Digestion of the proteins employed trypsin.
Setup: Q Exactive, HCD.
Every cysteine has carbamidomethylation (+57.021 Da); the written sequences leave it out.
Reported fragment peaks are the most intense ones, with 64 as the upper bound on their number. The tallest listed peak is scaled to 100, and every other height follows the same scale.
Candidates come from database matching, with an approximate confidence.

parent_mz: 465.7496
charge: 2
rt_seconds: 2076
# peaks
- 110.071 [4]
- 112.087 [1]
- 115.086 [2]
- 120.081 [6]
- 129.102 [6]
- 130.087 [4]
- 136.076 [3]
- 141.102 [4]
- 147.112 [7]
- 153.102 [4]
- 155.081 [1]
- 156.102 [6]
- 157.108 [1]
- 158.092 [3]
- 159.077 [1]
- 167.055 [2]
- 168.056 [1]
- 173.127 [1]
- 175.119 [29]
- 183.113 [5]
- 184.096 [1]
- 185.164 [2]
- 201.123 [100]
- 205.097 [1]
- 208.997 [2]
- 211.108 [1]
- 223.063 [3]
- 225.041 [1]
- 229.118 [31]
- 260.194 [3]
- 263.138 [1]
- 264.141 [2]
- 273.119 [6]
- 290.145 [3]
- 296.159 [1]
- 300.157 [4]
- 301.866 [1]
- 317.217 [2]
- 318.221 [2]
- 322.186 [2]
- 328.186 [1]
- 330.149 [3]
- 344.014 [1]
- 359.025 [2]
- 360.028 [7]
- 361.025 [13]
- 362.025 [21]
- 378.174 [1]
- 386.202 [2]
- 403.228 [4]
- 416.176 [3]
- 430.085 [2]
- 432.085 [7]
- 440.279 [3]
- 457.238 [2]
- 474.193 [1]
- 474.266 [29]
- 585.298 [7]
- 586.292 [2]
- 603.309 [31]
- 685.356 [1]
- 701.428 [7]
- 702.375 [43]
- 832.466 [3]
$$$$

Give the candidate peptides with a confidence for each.
DIVEALDR
Assignment confidence: high, 99%
Competing matches: none in contention

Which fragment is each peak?
112.087 [imm. R-NH3]; 157.108 [y1-H2O]; 158.092 [y1-NH3]; 175.119 [y1]; 201.123 [a2]; 211.108 [b2-H2O]; 229.118 [b2]; 273.119 [y2-NH3]; 290.145 [y2]; 300.157 [int. VEA]; 328.186 [b3]; 386.202 [y3-NH3]; 403.228 [y3]; 474.266 [y4]; 585.298 [y5-H2O]; 603.309 [y5]; 685.356 [y6-NH3]; 702.375 [y6]

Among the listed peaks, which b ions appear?
b2 and b3.